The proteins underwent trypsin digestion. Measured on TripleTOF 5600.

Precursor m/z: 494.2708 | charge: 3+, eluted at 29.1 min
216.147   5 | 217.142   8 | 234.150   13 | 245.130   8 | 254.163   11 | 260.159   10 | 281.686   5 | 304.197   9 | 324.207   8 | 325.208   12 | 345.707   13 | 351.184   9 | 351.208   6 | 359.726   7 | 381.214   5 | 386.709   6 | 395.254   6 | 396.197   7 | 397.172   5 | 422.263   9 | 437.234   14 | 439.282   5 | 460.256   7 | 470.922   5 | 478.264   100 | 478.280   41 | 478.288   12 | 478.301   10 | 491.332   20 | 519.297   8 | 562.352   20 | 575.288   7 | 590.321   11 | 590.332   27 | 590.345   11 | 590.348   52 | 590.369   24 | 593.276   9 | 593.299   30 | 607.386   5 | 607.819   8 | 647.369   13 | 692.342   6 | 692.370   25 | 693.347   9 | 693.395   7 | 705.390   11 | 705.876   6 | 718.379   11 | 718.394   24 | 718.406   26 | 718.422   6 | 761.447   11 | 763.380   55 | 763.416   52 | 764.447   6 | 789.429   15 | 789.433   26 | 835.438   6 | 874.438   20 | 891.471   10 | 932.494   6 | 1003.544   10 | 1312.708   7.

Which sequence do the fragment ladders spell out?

The neutral mass is 1479.791 Da for the 3+ precursor at m/z 494.2708.

The y series is read from the C-terminus and starts from water plus a proton (19.018):
y2 234.150: +215.132 = maybe K + S; order not shown
y3 381.214: +147.064 = F
y4 478.264: +97.050 = P
y5 593.299: +115.035 = D
y6 692.370: +99.071 = V
y7 763.416: +71.046 = A
y8 891.471: +128.055 = Q
y ion 1312.708: +421.237 = an unassigned stretch
The whole peptide (MH+) lies 168.09 above the last y ion, matching maybe A + P; order not shown

The b ions, taken from the N-terminus, build up from a proton (1.007):
b ion 325.208: +324.201 = an unassigned stretch
b ion 422.263: +97.055 = P
b ion 519.297: +97.034 = P
b ion 590.345: +71.048 = A
b ion 718.394: +128.049 = Q
b ion 789.433: +71.039 = A
b ion 1003.544: +214.111 = maybe D + V; order not shown

The complement of y 1312.708 lies 156.11 from b 325.208: R

Combined: [gap 168.09]RPPAQAVDPF[gap 215.132]. These steps give only the mass of each gap.

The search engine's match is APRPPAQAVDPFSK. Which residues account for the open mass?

168.09 Da is AP, whose residues add up to 168.090.
215.132 Da is SK, whose residues add up to 215.127.
Whole peptide: calculated 1479.783 Da, measured 1479.791.

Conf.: almost certain, 99%
Interpreted peaks:
| m/z | ion |
|---|---|
| 234.150 | y(2) |
| 245.130 | internal PF |
| 254.163 | internal PR |
| 260.159 | b(5)++ |
| 325.208 | b(3) |
| 351.184 | b(7)-NH3++ |
| 381.214 | y(3) |
| 386.709 | b(8)-NH3++ |
| 422.263 | b(4) |
| 437.234 | y(8)-H2O++ |
| 460.256 | y(4)-H2O |
| 478.264 | y(4) |
| 519.297 | b(5) |
| 562.352 | a(6) |
| 575.288 | y(5)-H2O |
| 590.345 | b(6) |
| 593.299 | y(5) |
| 647.369 | internal PRPPAQ |
| 692.370 | y(6) |
| 705.390 | y(13)++ |
| 718.394 | b(7) |
| 761.447 | a(8) |
| 763.416 | y(7) |
| 789.433 | b(8) |
| 874.438 | y(8)-NH3 |
| 891.471 | y(8) |
| 1003.544 | b(10) |
| 1312.708 | y(12) |